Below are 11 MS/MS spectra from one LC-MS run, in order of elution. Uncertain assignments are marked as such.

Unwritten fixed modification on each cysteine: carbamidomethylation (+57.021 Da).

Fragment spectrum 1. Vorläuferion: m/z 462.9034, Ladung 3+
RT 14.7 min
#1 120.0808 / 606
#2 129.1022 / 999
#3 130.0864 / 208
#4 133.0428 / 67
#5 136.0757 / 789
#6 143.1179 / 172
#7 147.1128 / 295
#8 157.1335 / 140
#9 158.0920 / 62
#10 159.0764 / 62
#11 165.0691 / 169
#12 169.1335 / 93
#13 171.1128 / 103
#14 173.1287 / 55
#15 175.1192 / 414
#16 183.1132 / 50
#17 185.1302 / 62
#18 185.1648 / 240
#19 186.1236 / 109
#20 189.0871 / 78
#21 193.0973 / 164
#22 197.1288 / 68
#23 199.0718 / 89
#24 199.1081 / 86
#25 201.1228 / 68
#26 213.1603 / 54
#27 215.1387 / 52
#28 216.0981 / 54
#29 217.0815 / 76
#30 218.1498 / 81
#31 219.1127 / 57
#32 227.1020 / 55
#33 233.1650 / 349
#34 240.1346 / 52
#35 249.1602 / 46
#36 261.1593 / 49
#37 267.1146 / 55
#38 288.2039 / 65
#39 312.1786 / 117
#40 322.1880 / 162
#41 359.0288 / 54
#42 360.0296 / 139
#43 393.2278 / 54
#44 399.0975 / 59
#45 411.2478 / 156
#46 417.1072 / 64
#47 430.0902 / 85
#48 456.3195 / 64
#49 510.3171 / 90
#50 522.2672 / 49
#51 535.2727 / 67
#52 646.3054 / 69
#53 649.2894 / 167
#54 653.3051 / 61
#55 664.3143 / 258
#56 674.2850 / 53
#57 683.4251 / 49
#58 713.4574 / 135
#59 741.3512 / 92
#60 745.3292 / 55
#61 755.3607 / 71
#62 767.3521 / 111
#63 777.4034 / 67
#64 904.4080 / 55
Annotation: 120.0808 -> immonium F, 158.0920 -> y1-NH3, 159.0764 -> b2, 175.1192 -> y1, 322.1880 -> y2, 393.2278 -> y3, 522.2672 -> y4, 653.3051 -> y5, 767.3521 -> y6, 904.4080 -> y7
Best match: TGKPVHNMEAFR
Probability: 0.99
Next best: none close

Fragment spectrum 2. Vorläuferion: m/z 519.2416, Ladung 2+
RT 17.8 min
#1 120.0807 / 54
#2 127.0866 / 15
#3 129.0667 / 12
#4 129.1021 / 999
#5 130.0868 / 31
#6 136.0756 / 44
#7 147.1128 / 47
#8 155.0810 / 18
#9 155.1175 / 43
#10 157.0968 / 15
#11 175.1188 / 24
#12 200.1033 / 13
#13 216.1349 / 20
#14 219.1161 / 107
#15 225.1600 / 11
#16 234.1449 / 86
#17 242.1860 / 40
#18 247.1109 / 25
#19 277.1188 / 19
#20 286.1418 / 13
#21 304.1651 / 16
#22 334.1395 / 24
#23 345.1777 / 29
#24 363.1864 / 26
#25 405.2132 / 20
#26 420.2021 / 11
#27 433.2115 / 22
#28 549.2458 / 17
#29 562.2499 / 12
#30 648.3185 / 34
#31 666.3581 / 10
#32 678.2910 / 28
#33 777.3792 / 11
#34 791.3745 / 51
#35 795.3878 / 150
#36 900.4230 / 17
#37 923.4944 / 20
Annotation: 175.1188 -> y1, 219.1161 -> a2, 247.1109 -> b2, 420.2021 -> y3, 549.2458 -> y4, 678.2910 -> y5, 791.3745 -> y6
Best match: M(ox)VLEEMNR
Probability: 0.90
Next best: none close

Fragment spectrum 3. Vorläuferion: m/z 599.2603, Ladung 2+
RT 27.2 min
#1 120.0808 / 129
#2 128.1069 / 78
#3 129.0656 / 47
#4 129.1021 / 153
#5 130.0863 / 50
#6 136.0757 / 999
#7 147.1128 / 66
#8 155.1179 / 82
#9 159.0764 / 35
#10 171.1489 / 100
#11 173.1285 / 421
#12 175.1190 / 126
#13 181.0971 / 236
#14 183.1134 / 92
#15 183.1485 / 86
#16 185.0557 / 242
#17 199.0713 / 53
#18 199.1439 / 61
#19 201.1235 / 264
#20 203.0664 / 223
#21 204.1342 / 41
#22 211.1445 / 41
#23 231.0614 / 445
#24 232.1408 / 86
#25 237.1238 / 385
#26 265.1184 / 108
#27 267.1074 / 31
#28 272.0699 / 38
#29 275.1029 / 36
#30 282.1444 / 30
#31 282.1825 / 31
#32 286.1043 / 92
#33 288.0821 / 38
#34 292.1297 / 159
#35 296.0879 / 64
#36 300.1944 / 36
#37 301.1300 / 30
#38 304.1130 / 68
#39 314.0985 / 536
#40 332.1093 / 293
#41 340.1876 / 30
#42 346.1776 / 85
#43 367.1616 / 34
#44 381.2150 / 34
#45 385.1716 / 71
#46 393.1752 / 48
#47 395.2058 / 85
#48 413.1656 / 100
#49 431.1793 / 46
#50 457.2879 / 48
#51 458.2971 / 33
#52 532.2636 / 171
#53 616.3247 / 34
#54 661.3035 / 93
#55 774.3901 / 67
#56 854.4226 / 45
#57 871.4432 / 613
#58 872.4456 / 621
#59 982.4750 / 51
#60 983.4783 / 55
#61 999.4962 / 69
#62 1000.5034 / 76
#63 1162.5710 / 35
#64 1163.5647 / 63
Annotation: 120.0808 -> immonium F, 129.1021 -> y1-H2O, 130.0863 -> y1-NH3, 136.0757 -> immonium Y, 147.1128 -> y1, 204.1342 -> y2, 272.0699 -> b2, 616.3247 -> y5
Best match: (pyro)-QCYFHQFGK
Probability: 0.90
Next best: none close
Likely also present: DDTVVTYQPLEHYGR, charge 3, m/z 598.29; its peaks: 175.1190 -> y1, 231.0614 -> b2, 232.1408 -> y2, 332.1093 -> b3, 395.2058 -> y3, 431.1793 -> b4, 532.2636 -> y4, 661.3035 -> y5, 774.3901 -> y6, 871.4432 -> y7, 999.4962 -> y8, 1162.5710 -> y9

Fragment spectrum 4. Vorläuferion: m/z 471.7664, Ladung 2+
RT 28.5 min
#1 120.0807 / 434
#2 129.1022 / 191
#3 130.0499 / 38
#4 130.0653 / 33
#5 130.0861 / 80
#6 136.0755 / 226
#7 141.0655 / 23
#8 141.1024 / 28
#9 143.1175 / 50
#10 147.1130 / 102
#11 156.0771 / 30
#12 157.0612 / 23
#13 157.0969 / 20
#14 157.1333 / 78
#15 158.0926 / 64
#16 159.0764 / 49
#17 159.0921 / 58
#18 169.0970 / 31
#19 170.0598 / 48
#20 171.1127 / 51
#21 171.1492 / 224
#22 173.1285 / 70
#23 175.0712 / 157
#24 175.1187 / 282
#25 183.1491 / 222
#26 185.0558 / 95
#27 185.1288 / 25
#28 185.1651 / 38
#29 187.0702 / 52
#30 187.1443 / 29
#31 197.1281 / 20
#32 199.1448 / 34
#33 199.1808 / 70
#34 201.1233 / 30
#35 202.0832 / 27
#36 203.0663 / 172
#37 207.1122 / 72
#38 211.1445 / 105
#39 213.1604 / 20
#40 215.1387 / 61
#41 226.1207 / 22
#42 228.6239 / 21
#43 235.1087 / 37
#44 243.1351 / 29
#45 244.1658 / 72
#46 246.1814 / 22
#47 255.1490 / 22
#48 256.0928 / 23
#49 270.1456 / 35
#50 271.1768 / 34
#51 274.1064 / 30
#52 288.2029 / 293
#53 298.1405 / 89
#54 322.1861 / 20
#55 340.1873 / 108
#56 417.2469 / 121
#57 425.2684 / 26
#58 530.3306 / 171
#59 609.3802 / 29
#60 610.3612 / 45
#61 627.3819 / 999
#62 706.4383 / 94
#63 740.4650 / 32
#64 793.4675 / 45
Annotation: 158.0926 -> y1-NH3, 173.1285 -> int SI-CO, 175.0712 -> a2, 175.1187 -> y1, 183.1491 -> int IP-CO, 185.0558 -> b2-H2O, 201.1233 -> int SI, 203.0663 -> b2, 211.1445 -> int IP, 215.1387 -> int LE-CO, 243.1351 -> int LE, 271.1768 -> y2-NH3, 288.2029 -> y2, 298.1405 -> b3-H2O, 340.1873 -> int PLE, 417.2469 -> y3, 530.3306 -> y4, 610.3612 -> y5-NH3, 627.3819 -> y5, 740.4650 -> y6
Best match: DSIPLEIR
Probability: 0.98
Next best: none close

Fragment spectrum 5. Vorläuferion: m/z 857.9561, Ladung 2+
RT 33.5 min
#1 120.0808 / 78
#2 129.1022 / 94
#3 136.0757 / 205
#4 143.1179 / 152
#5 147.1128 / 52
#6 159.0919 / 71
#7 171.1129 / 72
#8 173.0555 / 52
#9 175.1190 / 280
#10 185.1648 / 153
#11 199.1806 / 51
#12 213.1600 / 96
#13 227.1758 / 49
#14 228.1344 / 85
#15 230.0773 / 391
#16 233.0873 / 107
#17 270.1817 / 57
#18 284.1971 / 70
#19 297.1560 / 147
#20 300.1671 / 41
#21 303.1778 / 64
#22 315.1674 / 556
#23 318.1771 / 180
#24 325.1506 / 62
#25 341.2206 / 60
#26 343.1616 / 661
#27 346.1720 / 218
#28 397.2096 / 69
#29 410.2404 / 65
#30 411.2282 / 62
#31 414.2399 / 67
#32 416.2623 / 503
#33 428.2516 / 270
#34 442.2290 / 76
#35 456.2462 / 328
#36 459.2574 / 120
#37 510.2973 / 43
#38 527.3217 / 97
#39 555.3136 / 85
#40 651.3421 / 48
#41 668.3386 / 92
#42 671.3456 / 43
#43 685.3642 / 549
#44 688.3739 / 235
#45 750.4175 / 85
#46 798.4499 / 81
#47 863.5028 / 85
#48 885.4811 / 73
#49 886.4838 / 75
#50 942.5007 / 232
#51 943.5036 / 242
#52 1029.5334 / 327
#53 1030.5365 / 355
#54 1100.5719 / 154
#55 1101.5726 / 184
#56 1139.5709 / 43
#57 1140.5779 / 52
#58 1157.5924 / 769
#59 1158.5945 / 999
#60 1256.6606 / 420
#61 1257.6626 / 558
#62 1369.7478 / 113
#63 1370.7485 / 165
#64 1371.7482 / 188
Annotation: -
Best match: unknown

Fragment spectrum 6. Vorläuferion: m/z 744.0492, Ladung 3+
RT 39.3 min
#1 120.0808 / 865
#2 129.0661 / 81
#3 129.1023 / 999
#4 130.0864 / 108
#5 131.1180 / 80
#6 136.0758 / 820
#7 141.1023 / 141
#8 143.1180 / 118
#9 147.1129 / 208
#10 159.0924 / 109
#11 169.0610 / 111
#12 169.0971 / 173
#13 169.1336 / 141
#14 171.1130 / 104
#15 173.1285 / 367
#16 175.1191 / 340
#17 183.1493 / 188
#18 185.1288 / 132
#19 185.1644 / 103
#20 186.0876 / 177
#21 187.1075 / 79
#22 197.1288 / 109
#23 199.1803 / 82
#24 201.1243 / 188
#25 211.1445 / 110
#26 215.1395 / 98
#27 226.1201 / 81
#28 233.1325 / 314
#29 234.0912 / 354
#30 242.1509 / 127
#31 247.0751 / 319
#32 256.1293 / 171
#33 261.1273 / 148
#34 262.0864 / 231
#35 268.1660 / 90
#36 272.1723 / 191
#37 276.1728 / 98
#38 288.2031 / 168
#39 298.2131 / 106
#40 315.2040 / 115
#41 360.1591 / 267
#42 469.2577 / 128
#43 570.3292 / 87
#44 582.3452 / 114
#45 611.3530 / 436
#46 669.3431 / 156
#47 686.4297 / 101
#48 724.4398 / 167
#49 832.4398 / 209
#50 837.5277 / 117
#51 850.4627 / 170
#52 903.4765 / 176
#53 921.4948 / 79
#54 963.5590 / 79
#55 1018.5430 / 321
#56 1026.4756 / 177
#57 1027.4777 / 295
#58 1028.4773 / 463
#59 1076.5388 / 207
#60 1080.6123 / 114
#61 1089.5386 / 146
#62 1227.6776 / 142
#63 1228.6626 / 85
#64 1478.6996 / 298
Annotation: 129.1023 -> y1-H2O, 130.0864 -> y1-NH3, 136.0758 -> immonium Y, 147.1129 -> y1, 669.3431 -> b7, 832.4398 -> y8-H2O, 850.4627 -> y8, 903.4765 -> y9-H2O, 921.4948 -> y9, 1018.5430 -> y10
Best match: LCGGLPAPPSYVPASLSSLTDK
Probability: 0.60
Next best: none close

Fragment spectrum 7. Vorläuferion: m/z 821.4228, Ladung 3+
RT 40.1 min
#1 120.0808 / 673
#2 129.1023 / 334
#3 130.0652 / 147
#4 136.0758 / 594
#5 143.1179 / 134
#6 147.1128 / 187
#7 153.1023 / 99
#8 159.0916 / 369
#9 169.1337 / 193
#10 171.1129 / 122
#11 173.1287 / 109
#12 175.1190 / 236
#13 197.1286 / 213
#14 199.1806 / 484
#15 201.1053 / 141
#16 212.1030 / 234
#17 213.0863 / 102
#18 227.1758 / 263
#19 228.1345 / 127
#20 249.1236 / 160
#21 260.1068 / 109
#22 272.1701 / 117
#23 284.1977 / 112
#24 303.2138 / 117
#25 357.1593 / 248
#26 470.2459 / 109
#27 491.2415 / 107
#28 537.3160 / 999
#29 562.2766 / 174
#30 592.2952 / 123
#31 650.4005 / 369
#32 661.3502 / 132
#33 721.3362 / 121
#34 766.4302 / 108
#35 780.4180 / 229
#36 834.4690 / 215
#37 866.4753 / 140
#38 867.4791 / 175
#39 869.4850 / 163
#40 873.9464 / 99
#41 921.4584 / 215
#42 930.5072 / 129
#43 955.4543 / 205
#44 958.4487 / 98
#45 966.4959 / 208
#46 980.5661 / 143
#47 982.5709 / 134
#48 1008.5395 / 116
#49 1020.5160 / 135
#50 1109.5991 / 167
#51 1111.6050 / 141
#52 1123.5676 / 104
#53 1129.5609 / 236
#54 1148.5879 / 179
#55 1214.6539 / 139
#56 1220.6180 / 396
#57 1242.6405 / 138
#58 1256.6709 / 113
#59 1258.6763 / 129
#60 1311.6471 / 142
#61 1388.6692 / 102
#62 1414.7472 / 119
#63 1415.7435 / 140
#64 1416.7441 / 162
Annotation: 120.0808 -> immonium F, 129.1023 -> y1-H2O, 136.0758 -> immonium Y, 147.1128 -> y1, 159.0916 -> immonium W, 661.3502 -> b10-H2O++, 780.4180 -> b6, 834.4690 -> y8, 966.4959 -> b7, 1008.5395 -> y10, 1123.5676 -> y11, 1129.5609 -> b8, 1214.6539 -> a9, 1220.6180 -> y12, 1242.6405 -> b9
Best match: RHPFLEWYIPDSSPLGYSGLK
Probability: 0.90
Next best: none close
Likely also present: LLGTFELTDIPPAPR, charge 2, m/z 820.46; its peaks: 175.1190 -> y1, 227.1758 -> b2, 272.1701 -> y2, 284.1977 -> b3, 537.3160 -> y5, 650.4005 -> y6, 866.4753 -> y8

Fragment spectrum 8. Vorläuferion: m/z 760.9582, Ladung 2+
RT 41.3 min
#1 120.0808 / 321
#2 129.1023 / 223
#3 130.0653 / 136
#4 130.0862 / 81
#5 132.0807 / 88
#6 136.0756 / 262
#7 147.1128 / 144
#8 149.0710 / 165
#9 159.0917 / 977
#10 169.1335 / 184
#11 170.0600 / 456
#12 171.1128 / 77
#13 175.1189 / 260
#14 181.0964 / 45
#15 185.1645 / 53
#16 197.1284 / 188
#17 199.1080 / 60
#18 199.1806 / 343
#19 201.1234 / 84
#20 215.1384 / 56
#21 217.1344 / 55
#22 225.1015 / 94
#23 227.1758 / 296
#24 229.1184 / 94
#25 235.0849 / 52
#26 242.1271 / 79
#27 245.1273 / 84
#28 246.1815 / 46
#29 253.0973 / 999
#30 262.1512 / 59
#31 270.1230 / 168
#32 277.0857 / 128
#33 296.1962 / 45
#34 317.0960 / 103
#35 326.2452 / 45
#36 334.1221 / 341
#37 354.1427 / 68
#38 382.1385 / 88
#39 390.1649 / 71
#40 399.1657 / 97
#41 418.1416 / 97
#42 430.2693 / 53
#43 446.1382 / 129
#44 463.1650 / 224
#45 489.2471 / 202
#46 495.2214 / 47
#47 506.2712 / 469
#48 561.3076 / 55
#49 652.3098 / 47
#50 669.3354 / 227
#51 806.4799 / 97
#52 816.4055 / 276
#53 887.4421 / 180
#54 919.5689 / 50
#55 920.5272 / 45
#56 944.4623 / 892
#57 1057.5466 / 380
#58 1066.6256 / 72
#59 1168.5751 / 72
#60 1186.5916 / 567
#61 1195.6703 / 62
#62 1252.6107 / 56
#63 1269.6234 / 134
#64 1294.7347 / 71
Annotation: 120.0808 -> immonium F, 129.1023 -> y1-H2O, 130.0862 -> y1-NH3, 147.1128 -> y1, 199.1806 -> a2, 227.1758 -> b2, 246.1815 -> y2, 326.2452 -> b3, 806.4799 -> y7, 919.5689 -> y8, 1066.6256 -> y9, 1195.6703 -> y10, 1294.7347 -> y11
Best match: IIVEFLGDKFLVK
Probability: 0.90
Next best: none close
Likely also present: WM(ox)ELGAFYPFSR, charge 2, m/z 760.35; its peaks: 175.1189 -> y1, 262.1512 -> y2, 334.1221 -> b2, 463.1650 -> b3, 506.2712 -> y4, 669.3354 -> y5, 816.4055 -> y6, 887.4421 -> y7, 944.4623 -> y8, 1057.5466 -> y9, 1186.5916 -> y10

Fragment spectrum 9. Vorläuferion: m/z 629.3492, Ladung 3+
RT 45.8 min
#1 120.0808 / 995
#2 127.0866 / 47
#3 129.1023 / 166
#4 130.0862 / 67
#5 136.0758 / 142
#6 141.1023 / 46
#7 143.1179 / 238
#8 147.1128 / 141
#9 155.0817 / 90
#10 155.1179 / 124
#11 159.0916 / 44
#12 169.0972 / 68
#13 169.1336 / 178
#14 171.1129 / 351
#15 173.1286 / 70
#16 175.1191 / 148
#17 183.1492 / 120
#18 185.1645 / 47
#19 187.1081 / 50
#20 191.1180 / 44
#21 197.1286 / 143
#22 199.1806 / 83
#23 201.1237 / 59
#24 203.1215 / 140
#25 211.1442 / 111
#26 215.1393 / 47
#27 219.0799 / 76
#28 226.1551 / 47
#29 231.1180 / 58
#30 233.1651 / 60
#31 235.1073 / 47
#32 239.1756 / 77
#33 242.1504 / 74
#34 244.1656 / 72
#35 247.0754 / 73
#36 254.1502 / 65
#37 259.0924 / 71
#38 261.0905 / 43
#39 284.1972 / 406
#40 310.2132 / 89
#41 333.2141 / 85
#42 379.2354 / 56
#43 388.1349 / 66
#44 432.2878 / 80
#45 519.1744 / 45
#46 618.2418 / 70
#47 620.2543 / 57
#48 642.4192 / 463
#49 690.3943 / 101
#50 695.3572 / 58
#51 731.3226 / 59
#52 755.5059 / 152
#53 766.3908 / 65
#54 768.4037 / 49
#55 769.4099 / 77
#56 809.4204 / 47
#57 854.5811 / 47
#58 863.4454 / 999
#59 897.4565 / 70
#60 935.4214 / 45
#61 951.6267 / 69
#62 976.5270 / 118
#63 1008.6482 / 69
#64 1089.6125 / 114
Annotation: 120.0808 -> immonium F, 129.1023 -> y1-H2O, 130.0862 -> y1-NH3, 147.1128 -> y1, 203.1215 -> a2, 231.1180 -> b2, 254.1502 -> int GPV, 310.2132 -> int PVL, 333.2141 -> y3, 388.1349 -> int EEE, 432.2878 -> y4, 519.1744 -> int MEEE, 618.2418 -> b5, 642.4192 -> y6, 731.3226 -> b6, 755.5059 -> y7, 854.5811 -> y8, 935.4214 -> b8, 951.6267 -> y9, 1008.6482 -> y10
Best match: VMEEEIFGPVLPIVSVK
Probability: 0.99
Next best: none close

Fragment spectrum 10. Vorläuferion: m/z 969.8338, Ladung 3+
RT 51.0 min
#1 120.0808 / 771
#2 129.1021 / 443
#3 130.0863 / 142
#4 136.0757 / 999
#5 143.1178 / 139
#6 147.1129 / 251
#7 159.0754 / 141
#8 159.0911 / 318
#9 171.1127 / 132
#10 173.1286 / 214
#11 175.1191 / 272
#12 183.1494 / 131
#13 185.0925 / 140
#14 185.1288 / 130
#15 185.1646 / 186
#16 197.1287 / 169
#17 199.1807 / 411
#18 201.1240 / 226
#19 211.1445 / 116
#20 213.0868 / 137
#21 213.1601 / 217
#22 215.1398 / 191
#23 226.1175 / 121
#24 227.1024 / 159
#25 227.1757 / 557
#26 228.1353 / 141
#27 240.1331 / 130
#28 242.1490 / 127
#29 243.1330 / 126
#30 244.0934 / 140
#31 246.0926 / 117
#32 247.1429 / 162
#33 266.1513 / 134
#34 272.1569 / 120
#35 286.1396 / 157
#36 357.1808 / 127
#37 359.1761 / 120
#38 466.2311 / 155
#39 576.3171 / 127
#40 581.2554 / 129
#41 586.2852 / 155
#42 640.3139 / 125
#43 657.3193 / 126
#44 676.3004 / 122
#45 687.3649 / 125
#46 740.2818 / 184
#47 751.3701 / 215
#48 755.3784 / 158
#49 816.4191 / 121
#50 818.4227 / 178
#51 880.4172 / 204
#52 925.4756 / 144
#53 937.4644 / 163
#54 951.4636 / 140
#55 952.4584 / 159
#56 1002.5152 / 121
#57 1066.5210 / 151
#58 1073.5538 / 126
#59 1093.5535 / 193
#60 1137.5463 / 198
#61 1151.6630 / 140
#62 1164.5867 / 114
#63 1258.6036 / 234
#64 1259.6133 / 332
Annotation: -
Best match: no confident match

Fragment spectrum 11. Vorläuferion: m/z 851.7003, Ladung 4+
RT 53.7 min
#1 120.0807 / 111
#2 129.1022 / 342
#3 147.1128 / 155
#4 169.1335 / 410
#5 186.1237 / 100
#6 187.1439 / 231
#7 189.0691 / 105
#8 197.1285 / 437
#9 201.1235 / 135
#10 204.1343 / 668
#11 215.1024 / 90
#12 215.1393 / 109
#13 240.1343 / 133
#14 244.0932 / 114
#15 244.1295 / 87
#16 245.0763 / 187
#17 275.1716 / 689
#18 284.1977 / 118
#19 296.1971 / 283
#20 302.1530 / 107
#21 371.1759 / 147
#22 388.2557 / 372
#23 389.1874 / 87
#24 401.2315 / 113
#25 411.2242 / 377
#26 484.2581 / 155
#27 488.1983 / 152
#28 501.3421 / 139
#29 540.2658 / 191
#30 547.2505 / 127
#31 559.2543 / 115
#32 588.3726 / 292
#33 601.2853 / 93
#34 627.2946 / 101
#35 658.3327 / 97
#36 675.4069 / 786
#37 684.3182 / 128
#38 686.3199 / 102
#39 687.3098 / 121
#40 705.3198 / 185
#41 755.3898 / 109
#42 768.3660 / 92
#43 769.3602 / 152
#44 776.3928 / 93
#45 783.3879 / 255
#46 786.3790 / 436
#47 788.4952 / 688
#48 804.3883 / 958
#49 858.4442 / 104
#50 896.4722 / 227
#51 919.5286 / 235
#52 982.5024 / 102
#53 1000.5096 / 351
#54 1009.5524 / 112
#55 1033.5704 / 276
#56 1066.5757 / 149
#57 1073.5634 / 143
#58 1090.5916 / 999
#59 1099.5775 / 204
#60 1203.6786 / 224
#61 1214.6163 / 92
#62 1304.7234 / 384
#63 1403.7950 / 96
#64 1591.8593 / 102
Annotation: 120.0807 -> immonium F, 129.1022 -> y1-H2O, 147.1128 -> y1, 169.1335 -> int VP-CO, 186.1237 -> y2-H2O, 187.1439 -> int TL-CO, 189.0691 -> int GM, 197.1285 -> int VP, 201.1235 -> int VT, 204.1343 -> y2, 215.1024 -> int VD, 215.1393 -> int TL, 240.1343 -> b2-H2O, 244.0932 -> int DQ, 244.1295 -> int SGV, 245.0763 -> int DE, 275.1716 -> y3, 284.1977 -> int ILG, 296.1971 -> int VPV, 302.1530 -> int LGM, 388.2557 -> y4, 389.1874 -> int GMVT, 411.2242 -> int PVVD, 501.3421 -> y5, 540.2658 -> int PVVDE, 559.2543 -> b5-H2O, 588.3726 -> y6, 627.2946 -> int PVVDES, 675.4069 -> y7, 687.3098 -> b6-H2O, 705.3198 -> b6, 776.3928 -> a7, 786.3790 -> b7-H2O, 788.4952 -> y8, 804.3883 -> b7, 919.5286 -> y9, 982.5024 -> b9-H2O, 1000.5096 -> b9, 1033.5704 -> y10, 1073.5634 -> y11-NH3, 1090.5916 -> y11, 1099.5775 -> b10, 1203.6786 -> y12, 1214.6163 -> b11, 1304.7234 -> y13, 1403.7950 -> y14, 1591.8593 -> y16
Best match: EKGFDQVPVVDESGVILGMVTLGNMLSSLLAGK
Probability: 0.99
Next best: none close

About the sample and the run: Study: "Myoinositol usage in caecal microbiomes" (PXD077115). Species sampled: Gallus gallus. The study asks how gut bacteria of laying hens use myo-inositol, using anaerobic enrichment cultures from ileal and caecal digesta of three hens grown in minimal medium without myo-inositol, with unlabelled myo-inositol or with 13C-labelled myo-inositol. Cultures were sampled over a 36 h time course for metaproteomics with protein stable-isotope probing and 13C-NMR metabolomics. Recorded for this sample: material: enrichment culture cell pellet from caecal digesta; treatment: 13C-labelled myo-inositol, 1 mM; dose: 1 mM; time: 8 hour incubation; medium: anaerobic minimal medium, 39 °C. Protein digestion was performed with trypsin. Spectra were recorded on Q Exactive HF using HCD fragmentation.